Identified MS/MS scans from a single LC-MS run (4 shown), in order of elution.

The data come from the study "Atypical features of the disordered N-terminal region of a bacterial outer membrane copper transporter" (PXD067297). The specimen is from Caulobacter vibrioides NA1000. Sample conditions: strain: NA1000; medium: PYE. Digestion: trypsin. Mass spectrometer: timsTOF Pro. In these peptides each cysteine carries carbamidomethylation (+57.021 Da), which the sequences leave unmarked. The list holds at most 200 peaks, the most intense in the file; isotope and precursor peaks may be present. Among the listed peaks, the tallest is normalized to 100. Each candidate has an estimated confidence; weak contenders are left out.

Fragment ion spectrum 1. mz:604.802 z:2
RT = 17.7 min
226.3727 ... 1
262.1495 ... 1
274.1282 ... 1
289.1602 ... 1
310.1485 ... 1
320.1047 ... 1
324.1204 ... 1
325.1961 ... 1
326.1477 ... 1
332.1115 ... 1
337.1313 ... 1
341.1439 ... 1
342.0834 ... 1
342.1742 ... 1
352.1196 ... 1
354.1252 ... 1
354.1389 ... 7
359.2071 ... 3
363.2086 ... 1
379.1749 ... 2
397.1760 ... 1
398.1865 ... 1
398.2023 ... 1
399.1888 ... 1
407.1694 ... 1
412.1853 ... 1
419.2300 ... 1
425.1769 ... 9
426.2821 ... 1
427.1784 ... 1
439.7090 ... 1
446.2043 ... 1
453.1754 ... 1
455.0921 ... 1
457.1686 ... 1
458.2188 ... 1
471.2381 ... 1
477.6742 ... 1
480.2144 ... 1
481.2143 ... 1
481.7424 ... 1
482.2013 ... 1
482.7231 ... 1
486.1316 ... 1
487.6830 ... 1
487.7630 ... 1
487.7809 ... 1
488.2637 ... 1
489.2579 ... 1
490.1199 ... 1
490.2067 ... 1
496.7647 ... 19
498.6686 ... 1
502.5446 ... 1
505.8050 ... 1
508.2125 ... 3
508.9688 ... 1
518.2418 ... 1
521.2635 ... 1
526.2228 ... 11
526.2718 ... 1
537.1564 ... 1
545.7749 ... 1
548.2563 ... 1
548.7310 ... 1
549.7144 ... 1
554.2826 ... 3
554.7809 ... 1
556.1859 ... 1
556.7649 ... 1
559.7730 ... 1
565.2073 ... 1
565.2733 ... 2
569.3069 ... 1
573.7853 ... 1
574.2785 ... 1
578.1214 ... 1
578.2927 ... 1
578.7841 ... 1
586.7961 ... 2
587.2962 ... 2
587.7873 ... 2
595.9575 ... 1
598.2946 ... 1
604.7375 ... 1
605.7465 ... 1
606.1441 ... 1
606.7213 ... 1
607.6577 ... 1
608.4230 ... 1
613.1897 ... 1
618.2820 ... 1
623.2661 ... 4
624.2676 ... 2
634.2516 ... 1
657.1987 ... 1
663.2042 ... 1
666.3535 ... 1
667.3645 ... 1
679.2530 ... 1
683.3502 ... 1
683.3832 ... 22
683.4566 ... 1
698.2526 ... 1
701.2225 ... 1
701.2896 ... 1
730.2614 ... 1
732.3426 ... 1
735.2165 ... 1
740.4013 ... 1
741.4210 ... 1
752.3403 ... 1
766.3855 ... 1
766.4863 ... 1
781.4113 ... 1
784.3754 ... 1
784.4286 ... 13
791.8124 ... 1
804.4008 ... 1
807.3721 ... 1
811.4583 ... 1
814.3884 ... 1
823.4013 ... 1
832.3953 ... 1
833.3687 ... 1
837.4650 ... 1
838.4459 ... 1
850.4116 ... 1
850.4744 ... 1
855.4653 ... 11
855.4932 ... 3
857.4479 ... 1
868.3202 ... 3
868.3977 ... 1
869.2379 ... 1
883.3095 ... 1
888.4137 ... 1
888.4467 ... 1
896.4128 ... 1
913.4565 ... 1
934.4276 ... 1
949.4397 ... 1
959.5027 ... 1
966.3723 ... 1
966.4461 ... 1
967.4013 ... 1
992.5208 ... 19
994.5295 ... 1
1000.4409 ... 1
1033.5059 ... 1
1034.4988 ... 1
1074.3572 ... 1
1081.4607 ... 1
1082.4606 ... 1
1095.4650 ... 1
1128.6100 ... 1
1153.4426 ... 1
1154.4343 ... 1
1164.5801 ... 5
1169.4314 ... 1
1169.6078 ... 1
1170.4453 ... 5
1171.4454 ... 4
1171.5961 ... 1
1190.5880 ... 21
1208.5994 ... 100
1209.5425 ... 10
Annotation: 262.1495 y2+ | 359.2071 y3+ | 683.3832 y6+ | 784.4286 y7+ | 855.4653 y8+ | 992.5208 y9+ | 496.7647 y9++ | 554.2826 y10++ | 354.1389 b3+ | 425.1769 b4+ | 526.2228 b5+ | 850.4116 b8+ | 342.1742 y3-NH3+ | 569.3069 y5-NH3+ | 666.3535 y6-NH3+ | 837.4650 y8-H2O+ | 838.4459 y8-NH3+ | 419.2300 y8-H2O++ | 487.7630 y9-H2O++ | 407.1694 b4-H2O+ | 508.2125 b5-H2O+ | 832.3953 b8-H2O+ | 833.3687 b8-NH3+ | 326.1477 a3+ | 1208.5994 p+ | 310.1485 internal HAT | 554.7809 y10++ isotope
Putative peptide: TDHATPNLPSR
Probability: 0.99
Modified residues: none; Monoisotopic mass: 1207.5945 Da; Protein match: Bleomycin resistance protein (CCNA_02873, A0A0H3CA71)

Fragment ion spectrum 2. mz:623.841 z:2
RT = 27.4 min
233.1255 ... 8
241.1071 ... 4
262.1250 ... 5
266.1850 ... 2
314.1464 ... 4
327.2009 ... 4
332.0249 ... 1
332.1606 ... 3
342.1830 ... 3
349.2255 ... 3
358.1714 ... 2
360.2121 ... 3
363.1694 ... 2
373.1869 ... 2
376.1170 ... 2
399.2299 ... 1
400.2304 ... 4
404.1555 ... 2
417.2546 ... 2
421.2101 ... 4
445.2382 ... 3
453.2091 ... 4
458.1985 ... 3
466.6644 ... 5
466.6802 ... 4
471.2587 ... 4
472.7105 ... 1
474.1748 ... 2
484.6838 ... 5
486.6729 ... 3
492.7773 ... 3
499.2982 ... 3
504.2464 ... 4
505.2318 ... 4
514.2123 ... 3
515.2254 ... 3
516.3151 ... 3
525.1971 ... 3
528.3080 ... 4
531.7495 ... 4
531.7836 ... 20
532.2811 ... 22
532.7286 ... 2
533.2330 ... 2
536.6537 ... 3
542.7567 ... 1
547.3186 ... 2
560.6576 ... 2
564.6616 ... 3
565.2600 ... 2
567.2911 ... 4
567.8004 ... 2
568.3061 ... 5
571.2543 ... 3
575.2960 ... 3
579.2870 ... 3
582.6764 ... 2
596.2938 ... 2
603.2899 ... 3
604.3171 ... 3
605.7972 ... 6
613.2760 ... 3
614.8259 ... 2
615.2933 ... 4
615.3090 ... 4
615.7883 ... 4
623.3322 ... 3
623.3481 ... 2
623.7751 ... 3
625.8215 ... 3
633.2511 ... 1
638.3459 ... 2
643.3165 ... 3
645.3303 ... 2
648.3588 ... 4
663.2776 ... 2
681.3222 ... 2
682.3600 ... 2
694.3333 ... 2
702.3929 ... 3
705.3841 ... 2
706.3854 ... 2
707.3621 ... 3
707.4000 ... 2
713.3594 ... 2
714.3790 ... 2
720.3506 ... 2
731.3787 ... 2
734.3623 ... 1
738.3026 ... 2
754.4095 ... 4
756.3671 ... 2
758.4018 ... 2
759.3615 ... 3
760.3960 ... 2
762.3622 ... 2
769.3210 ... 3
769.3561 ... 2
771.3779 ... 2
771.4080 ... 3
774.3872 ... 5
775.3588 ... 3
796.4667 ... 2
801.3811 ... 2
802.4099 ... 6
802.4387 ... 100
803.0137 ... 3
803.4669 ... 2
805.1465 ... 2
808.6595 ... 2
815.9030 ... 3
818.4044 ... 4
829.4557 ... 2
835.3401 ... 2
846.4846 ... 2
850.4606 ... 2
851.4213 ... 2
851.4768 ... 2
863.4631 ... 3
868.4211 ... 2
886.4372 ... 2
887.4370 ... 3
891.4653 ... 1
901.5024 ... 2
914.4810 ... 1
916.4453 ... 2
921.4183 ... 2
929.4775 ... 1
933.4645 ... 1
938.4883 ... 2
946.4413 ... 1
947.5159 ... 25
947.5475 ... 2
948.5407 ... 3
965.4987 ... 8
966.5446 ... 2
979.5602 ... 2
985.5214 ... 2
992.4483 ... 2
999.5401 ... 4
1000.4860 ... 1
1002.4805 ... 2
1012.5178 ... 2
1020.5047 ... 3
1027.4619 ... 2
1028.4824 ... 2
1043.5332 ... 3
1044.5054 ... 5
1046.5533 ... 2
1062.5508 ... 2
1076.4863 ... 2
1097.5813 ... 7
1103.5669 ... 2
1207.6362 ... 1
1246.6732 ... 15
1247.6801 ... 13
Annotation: 547.3186 y5+ | 648.3588 y6+ | 705.3841 y7+ | 802.4387 y8+ | 965.4987 y9+ | 1062.5508 y10+ | 531.7836 y10++ | 567.2911 y11++ | 445.2382 b4+ | 914.4810 b9+ | 682.3600 b7-H2O+ | 614.8259 p-H2O++ | 1246.6732 p+ | 332.1606 internal APY | 358.1714 internal PYP | 532.2811 y10++ isotope | 706.3854 y7+ isotope | 1247.6801 p+ isotope
Putative peptide: LAPYPGTTLGTR
Probability: 0.99
Modified residues: none; Monoisotopic mass: 1245.6717 Da; Protein match: DUF2199 domain-containing protein (CCNA_03290, A0A0H3CBZ4)

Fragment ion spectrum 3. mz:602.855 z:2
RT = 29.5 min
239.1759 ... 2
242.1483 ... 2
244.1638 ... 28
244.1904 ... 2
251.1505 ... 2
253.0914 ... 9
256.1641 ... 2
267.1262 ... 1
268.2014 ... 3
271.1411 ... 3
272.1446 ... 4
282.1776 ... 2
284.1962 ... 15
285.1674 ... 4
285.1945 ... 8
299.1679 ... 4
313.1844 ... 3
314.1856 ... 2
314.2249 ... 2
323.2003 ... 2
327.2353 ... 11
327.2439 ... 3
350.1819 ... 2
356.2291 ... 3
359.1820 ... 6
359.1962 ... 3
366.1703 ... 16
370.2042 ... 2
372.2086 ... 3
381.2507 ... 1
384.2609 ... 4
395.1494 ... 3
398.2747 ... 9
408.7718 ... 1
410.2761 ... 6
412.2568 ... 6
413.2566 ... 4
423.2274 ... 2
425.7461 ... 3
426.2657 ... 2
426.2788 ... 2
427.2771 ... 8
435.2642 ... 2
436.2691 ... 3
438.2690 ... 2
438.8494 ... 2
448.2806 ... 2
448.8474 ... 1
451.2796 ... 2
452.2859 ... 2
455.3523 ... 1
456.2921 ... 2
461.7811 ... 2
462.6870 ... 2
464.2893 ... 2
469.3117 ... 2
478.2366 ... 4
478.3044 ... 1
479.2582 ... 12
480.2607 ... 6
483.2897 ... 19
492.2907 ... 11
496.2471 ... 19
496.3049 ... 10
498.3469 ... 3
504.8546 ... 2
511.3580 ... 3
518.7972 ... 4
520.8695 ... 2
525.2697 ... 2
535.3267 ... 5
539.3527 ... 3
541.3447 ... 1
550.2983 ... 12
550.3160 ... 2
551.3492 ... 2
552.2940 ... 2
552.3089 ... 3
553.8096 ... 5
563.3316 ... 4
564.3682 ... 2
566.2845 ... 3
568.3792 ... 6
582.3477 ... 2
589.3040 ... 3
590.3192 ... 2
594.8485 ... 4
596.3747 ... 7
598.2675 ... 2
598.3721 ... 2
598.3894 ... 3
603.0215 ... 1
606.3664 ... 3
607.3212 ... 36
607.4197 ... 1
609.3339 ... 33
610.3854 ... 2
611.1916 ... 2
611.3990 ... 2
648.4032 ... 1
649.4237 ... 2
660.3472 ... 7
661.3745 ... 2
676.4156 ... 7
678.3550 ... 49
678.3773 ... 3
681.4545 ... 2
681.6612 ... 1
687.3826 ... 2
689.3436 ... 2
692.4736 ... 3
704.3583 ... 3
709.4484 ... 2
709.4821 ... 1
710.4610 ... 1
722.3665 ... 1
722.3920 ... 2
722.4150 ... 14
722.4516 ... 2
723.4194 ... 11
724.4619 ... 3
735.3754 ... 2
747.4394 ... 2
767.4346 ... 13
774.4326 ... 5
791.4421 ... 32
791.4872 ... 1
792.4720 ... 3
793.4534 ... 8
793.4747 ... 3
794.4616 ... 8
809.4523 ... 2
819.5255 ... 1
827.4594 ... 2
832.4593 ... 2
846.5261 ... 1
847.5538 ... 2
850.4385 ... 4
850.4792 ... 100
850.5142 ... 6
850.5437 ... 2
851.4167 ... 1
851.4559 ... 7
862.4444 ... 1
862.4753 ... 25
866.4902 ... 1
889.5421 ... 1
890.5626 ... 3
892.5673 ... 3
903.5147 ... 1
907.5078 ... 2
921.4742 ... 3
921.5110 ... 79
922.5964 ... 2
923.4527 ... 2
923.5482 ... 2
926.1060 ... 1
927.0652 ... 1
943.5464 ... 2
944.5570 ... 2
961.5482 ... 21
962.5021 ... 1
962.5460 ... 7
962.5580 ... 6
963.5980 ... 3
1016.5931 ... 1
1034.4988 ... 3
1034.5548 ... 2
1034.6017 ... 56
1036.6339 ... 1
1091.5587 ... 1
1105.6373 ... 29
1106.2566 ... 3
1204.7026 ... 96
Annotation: 244.1638 y2+ | 359.1962 y3+ | 496.2471 y4+ | 609.3339 y5+ | 722.4150 y6+ | 793.4534 y7+ | 850.4792 y8+ | 425.7461 y8++ | 921.5110 y9+ | 1034.6017 y10+ | 1105.6373 y11+ | 284.1962 b3+ | 412.2568 b5+ | 483.2897 b6+ | 596.3747 b7+ | 709.4484 b8+ | 846.5261 b9+ | 961.5482 b10+ | 478.2366 y4-H2O+ | 832.4593 y8-H2O+ | 903.5147 y9-H2O+ | 1016.5931 y10-H2O+ | 943.5464 b10-H2O+ | 384.2609 a5+ | 568.3792 a7+ | 1204.7026 p+ | 242.1483 internal LAG | 251.1505 internal IH | 253.0914 internal HD | 256.1641 internal ALA | 313.1844 internal ALAG | 479.2582 internal LIHD | 480.2607 internal LIHD isotope | 723.4194 y6+ isotope | 944.5570 b10-H2O+ isotope | 962.5460 b10+ isotope | 962.5580 b10+ isotope
Putative peptide: VALAGALIHDPK
Probability: 0.99
Modified residues: none; Monoisotopic mass: 1203.6976 Da; Protein match: ABC transporter ATP-binding protein (CCNA_00881, A0A0H3C816)

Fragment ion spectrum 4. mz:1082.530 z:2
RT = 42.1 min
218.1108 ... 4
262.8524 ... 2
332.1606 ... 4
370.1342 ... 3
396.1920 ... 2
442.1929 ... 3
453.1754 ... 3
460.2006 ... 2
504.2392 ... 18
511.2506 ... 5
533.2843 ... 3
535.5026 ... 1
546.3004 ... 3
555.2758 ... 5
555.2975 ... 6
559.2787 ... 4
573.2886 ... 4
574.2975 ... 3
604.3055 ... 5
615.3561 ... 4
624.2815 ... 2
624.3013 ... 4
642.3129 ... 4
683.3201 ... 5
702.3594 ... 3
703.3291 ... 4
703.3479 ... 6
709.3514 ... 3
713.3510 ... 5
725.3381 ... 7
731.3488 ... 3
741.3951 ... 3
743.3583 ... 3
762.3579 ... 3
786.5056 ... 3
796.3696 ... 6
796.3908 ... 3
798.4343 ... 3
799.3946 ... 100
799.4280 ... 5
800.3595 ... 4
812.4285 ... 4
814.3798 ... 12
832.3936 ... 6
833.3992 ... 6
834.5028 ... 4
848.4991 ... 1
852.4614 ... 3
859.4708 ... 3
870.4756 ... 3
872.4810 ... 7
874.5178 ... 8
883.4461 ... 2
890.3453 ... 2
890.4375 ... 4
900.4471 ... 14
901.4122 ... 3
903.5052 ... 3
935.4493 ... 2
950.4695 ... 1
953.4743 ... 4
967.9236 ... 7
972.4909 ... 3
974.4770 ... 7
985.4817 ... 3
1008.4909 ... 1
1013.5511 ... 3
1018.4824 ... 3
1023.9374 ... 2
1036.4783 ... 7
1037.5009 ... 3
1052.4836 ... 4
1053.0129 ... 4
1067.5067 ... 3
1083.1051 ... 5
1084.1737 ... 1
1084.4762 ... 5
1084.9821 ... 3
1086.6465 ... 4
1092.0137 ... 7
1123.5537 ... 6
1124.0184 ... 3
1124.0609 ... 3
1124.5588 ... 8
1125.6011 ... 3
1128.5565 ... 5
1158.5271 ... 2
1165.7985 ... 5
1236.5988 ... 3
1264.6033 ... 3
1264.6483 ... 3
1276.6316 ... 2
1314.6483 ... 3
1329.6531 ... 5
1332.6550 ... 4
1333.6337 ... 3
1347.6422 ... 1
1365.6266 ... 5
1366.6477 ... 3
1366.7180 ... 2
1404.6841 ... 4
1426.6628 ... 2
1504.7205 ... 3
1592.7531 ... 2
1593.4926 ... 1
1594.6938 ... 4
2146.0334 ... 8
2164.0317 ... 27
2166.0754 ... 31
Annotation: 504.2392 y4+ | 799.3946 y7+ | 900.4471 y8+ | 1128.5565 y10+ | 1332.6550 y12+ | 1504.7205 y14+ | 796.3908 y15++ | 974.4770 y19++ | 460.2006 b5+ | 573.2886 b6+ | 832.3936 b9+ | 1036.4783 b11+ | 1264.6033 b13+ | 1365.6266 b14+ | 1314.6483 y12-H2O+ | 442.1929 b5-H2O+ | 555.2758 b6-H2O+ | 642.3129 b7-H2O+ | 743.3583 b8-H2O+ | 814.3798 b9-H2O+ | 1018.4824 b11-H2O+ | 1347.6422 b14-H2O+ | 1008.4909 a11+ | 1236.5988 a13+ | 2164.0317 p+ | 833.3992 b9+ isotope
Putative peptide: TDAATLSTAGFDLTPPTEAER
Probability: 0.90
Modified residues: none; Monoisotopic mass: 2163.0332 Da; Protein match: Peptide methionine sulfoxide reductase MsrB (msrB, B8GY23)